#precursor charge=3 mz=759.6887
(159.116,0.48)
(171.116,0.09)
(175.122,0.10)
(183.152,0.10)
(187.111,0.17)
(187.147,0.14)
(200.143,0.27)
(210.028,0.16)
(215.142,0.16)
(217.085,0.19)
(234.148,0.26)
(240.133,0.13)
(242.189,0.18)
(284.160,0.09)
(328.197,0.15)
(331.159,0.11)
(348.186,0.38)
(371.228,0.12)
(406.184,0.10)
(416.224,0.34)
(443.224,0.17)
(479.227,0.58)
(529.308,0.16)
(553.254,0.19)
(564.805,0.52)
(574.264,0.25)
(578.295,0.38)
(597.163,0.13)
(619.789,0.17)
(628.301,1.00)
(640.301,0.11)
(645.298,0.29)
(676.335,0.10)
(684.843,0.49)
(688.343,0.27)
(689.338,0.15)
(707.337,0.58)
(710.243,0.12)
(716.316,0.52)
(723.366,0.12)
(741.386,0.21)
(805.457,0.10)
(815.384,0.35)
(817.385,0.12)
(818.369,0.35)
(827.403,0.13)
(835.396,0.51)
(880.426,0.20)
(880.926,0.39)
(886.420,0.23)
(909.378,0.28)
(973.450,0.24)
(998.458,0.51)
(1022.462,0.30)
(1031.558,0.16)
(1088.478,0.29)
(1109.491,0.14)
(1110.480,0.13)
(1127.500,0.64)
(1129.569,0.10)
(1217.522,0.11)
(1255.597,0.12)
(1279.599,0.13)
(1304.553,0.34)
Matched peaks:
328.197: b3
331.159: y3-NH3
348.186: y3
371.228: int(LKE)
443.224: b4
479.227: y4
574.264: b5
578.295: y5
619.789: y10-NH3++
628.301: y10++
640.301: b11++
645.298: b6
676.335: y11-NH3++
684.843: y11++
707.337: y6
741.386: y12++
817.385: y7-H2O
818.369: y7-NH3
835.396: y7
909.378: b8
998.458: y8
1022.462: b9
1109.491: y9-H2O
1110.480: y9-NH3
1127.500: y9
1255.597: y10
1279.599: b11
Call: AKQDMAC[Trioxidation]LLKEYQEVMNSK
Confidence in the match: strong
Mods: trioxidation on C7
Formula: C94H157N25O34S3
Intensity explained: 52%
Cleavages seen: 14 of 18
Precursor neutral mass: 2276.044 Da
Order not shown by the fragments: A1-Q3, N17-K19

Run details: The study's record names Homo sapiens and Mus musculus. Protease used: trypsin. MS/MS acquired on Q Exactive.